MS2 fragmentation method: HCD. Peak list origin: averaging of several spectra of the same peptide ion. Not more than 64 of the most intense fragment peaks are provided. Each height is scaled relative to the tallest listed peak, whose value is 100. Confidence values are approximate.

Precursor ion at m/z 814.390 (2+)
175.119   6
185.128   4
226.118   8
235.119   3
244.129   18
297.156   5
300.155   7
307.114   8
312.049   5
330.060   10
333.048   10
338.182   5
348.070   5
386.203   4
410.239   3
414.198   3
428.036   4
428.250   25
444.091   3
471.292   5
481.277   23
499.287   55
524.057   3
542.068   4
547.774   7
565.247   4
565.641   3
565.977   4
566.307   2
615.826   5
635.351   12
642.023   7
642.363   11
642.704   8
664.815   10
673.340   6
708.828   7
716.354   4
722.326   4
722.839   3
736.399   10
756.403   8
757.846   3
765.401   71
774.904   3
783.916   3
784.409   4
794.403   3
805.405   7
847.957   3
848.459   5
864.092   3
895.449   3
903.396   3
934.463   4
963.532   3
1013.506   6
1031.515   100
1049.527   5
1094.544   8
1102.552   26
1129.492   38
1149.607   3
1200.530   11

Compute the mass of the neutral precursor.
Take the m/z, subtract 1.00728, multiply what remains by 2, and you get 1626.765 Da.

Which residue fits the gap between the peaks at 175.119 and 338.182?
The spacing comes out at 163.063. That corresponds to tyrosine (Y), residue mass 163.063.

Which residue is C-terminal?
R = arginine.

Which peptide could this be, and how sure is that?
LADKAPES[Phospho]TPTVYR
Confidence: high, 90%
Also possible: LADKAPEST[Phospho]PTVYR (very low, 5%)

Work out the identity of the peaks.
175.12 y1+, 185.13 b2+, 244.13 int DK, 300.16 b3+, 338.18 y2+, 386.20 int ADKA, 410.24 b4-H2O+, 428.25 b4+, 471.29 a5+, 481.28 b5-H2O+, 499.29 b5+, 565.25 y9++, 615.83 y11-H3PO4++, 635.35 y5+, 664.82 y11++, 673.34 y12-H3PO4++, 722.33 y12++, 722.84 y12++ iso1, 736.40 y6+, 757.85 y13++, 765.40 parent-H3PO4++, 794.40 b8-H3PO4+, 895.45 b9-H3PO4+, 903.40 y7+, 934.46 y8-H3PO4+, 1031.52 y9-H3PO4+, 1102.55 y10-H3PO4+, 1129.49 y9+, 1200.53 y10+

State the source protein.
Thymidine phosphorylase (deoA, P07650), residues 423 to 436.

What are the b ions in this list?
b2, b3, b4 and b5.